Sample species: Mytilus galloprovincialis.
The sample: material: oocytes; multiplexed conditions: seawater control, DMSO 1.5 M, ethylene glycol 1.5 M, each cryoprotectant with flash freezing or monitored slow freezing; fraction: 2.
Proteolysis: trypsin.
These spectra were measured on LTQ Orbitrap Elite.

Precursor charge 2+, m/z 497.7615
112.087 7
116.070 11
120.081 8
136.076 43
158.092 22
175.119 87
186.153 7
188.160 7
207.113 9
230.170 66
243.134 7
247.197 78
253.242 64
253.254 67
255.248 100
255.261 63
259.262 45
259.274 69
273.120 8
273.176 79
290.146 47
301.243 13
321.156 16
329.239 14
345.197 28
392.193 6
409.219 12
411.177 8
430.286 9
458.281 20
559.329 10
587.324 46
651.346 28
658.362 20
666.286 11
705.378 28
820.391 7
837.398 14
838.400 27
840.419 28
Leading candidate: (+229.16)-VFGGDDR
Reliability: highly likely, 95%
Calculated monoisotopic mass: 993.5082 Da
Mass error: +0.2 ppm
Intensity explained: 25%
Protein: hydroxyacylglutathione hydrolase (MGAL_10B033463, A0A8B6E436)
Position in protein: 114-120
Protein's organism: Mytilus galloprovincialis
Measured neutral mass: 993.508 Da
Order not shown by the fragments: F2-D5
Annotated peaks:
112.087 7 R-NH3 immonium
116.070 11 ?
120.081 8 F immonium
136.076 43 ?
158.092 22 y1-NH3
175.119 87 y1
186.153 7 ?
188.160 7 ?
207.113 9 ?
230.170 66 cleaved tag
243.134 7 ?
247.197 78 ?
253.242 64 ?
253.254 67 ?
255.248 100 ?
255.261 63 ?
259.262 45 ?
259.274 69 ?
273.120 8 y2-NH3
273.176 79 ?
290.146 47 y2
301.243 13 a1
321.156 16 ?
329.239 14 b1
345.197 28 ?
392.193 6 ?
409.219 12 ?
411.177 8 ?
430.286 9 ?
458.281 20 ?
559.329 10 ?
587.324 46 ?
651.346 28 ?
658.362 20 ?
666.286 11 y6
705.378 28 b5
820.391 7 ?
837.398 14 ?
838.400 27 ?
840.419 28 ?